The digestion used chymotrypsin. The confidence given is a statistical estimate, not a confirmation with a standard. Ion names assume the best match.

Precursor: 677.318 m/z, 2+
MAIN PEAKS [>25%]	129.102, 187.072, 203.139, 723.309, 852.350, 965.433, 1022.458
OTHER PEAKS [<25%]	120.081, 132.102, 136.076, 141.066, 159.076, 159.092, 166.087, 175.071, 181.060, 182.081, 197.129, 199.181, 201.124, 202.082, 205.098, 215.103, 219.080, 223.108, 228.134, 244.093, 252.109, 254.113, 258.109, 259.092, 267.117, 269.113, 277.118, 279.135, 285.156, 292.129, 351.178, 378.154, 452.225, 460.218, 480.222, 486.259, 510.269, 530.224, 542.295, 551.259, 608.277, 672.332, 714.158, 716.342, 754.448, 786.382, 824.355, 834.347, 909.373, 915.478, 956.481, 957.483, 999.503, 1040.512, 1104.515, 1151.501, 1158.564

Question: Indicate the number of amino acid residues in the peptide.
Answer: Peptide length = 14 residues.

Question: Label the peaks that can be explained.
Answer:
- 132.10: y1 +L
- 203.14: y2 +A
- 252.11: b3 +GGH
- 351.18: b4 +V
- 480.22: b5 +E
- 551.26: b6 +A
- 608.28: b7 +G
- 723.31: b8 +D
- 852.35: b9 +E
- 965.43: b10 +I
- 1022.46: b11 +G
- 1151.50: b12 +E
- 834.35: b9-H2O
- 452.23: a5
- 824.36: a9
- 244.09: internal AGD
- 258.11: internal EAG

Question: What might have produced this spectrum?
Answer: GGHVEAGDEIGEAL
Probability correct: 0.99